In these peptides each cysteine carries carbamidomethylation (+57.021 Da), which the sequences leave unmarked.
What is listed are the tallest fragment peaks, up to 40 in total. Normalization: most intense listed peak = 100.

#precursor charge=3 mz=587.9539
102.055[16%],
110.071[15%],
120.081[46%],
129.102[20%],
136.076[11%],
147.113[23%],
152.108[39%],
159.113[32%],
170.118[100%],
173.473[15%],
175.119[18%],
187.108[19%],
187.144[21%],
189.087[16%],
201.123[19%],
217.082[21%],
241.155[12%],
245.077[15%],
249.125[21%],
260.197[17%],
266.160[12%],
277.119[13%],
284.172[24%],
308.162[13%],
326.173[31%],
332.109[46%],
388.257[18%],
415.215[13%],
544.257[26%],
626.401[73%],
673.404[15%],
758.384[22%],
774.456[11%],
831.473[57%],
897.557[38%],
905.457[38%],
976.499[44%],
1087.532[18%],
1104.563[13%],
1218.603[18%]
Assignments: Imm-F at 120.081, internal SED at 332.109, y7+ at 976.499, y6+ at 905.457, a2+ at 159.113, b5+ at 544.257, y2+ at 284.172, y1+ at 147.113, y5+ at 758.384, y1-H2O+ at 129.102, b2+ at 187.108, y8-NH3+ at 1087.532, b10+ at 1218.603, Imm-E at 102.055, Imm-H at 110.071, y8+ at 1104.563, y3+ at 415.215, y2-H2O+ at 266.160
Candidate: VSEDLNQAFK[hydroxyisobutyryl]EMHK
Probability: 0.90
Modified residues: hydroxyisobutyrylation on K10; Protein: Cullin-5 (Cul5, Q9D5V5); Protein's organism: Mus musculus; Order not fixed by the main ion series: V1-S2, E3-L5

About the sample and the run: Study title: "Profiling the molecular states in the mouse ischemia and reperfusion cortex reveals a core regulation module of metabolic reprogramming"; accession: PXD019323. Organism(s): Mus musculus. Protein digestion was performed with trypsin. Instrument used: Q Exactive Plus. Fragmentation used: HCD.